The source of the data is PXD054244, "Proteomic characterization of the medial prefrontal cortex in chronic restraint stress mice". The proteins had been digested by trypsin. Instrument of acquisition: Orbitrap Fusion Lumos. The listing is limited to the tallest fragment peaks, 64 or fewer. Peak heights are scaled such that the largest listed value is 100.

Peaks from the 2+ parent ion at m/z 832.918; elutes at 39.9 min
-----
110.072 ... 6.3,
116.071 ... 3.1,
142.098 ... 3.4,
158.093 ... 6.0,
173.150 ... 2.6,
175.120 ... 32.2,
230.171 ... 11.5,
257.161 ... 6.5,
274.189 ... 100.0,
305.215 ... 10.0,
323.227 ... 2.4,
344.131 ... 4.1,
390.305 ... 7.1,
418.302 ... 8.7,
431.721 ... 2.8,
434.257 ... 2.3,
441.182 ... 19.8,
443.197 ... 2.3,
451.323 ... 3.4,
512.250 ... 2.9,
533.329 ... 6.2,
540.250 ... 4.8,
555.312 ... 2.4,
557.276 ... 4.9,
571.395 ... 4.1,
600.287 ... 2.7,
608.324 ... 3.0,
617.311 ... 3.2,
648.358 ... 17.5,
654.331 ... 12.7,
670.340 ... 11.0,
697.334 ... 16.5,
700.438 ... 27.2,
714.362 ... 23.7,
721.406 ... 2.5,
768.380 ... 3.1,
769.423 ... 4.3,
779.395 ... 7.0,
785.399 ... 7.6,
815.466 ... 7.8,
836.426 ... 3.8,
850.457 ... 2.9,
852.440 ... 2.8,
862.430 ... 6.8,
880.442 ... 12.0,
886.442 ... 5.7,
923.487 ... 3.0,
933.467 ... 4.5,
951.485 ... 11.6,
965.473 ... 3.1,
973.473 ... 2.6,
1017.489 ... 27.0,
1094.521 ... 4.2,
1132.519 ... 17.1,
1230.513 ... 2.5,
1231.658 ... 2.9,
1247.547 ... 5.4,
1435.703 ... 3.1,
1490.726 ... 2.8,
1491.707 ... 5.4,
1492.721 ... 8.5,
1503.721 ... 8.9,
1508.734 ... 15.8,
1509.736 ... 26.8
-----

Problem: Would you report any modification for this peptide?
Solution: Yes: a TMTpro tag on the N-terminus.

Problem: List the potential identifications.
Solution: [TMTpro]-IDDMTAPPMDVR
Confidence in the match: strong
Other possibilities: n/a

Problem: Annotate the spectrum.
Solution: {"y1": 175.120, "y2": 274.189, "y5": 617.311, "y6": 714.362, "y7": 785.399, "y8": 886.442, "y9": 1017.489, "y10": 1132.519, "y11": 1247.547, "b1": 418.302, "b2": 533.329, "b3": 648.358, "b4": 779.395, "b5": 880.442, "b6": 951.485, "b11": 1490.726, "y1-NH3": 158.093, "y2-NH3": 257.161, "y5-NH3": 600.287, "y6-NH3": 697.334, "y7-NH3": 768.380, "y11-NH3": 1230.513, "b5-H2O": 862.430, "b6-H2O": 933.467, "a1": 390.305, "a6": 923.487, "int. PMD": 344.131, "int. PPMD": 441.182, "int. PMDV": 443.197, "int. PPMDV": 540.250, "tag ion": 305.215}